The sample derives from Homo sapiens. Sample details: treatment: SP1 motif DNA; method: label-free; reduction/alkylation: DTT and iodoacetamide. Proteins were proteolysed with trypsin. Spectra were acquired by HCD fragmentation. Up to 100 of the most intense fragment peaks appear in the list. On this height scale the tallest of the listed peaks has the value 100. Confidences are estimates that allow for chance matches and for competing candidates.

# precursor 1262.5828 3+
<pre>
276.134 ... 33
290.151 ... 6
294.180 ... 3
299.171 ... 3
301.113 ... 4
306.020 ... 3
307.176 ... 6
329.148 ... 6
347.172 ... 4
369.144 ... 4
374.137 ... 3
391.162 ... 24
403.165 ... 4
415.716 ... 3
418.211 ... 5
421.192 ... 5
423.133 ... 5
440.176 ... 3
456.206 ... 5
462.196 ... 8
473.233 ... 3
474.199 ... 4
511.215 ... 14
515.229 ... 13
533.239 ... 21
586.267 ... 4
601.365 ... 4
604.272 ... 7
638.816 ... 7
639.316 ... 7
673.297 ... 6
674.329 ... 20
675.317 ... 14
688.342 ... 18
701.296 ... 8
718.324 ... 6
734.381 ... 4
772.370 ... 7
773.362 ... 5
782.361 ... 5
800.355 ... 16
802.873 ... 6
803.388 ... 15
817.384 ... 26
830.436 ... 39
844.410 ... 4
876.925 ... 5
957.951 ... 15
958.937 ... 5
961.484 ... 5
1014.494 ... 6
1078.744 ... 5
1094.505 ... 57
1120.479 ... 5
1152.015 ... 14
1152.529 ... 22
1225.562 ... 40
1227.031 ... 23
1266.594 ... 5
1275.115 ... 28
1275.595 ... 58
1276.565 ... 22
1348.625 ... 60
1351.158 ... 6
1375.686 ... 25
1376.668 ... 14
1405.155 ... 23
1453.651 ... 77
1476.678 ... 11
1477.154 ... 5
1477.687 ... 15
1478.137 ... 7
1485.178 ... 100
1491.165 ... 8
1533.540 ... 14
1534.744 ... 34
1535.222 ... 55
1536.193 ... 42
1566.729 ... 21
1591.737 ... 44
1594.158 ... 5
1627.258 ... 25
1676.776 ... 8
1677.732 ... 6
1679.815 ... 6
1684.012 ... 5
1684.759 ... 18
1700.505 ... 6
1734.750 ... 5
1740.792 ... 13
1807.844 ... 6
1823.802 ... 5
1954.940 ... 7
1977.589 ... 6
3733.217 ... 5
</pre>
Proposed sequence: AAFQDANVC[Carbamidomethyl]LFVFDC[Carbamidomethyl]IYFNDVSLMDRPLC[Carbamidomethyl]ER, 99%
Modified residues: carbamidomethylation on C9, carbamidomethylation on C15 and carbamidomethylation on C29
Calculated mass: 3784.7146 Da
Error: +3.2 ppm
Intensity explained: 52%
Backbone bonds with an ion: 19 of 30
Observed mass: 3784.727 Da
Interpreted peaks:
* 276.134 = internal FQ
* 290.151 = b3+
* 301.113 = internal DAN
* 329.148 = internal NDV
* 347.172 = internal AFQ
* 391.162 = internal FQD
* 403.165 = internal LC[Carbamidomethyl]E
* 415.716 = y6++
* 418.211 = b4+
* 421.192 = internal C[Carbamidomethyl]LF
* 423.133 = internal FDC[Carbamidomethyl]
* 473.233 = y7++
* 515.229 = b5-H2O+
* 533.239 = b5+
* 586.267 = b6-H2O+
* 604.272 = b6+
* 638.816 = y10++
* 639.316 = y10++ 13C
* 674.329 = y5+
* 688.342 = y11++
* 701.296 = b7-NH3+
* 718.324 = b7+
* 800.355 = b8-NH3+
* 802.873 = y13++
* 817.384 = b8+
* 830.436 = y6+
* 957.951 = y15++
* 1014.494 = y16++
* 1094.505 = y17++
* 1152.015 = y18++
* 1225.562 = y19++
* 1266.594 = y20-NH3++
* 1348.625 = y21++
* 1375.686 = y11+
* 1405.155 = y22++
* 1476.678 = y23-NH3++
* 1485.178 = y23++
* 1591.737 = y25++
* 1627.258 = y26++
* 1684.759 = y27++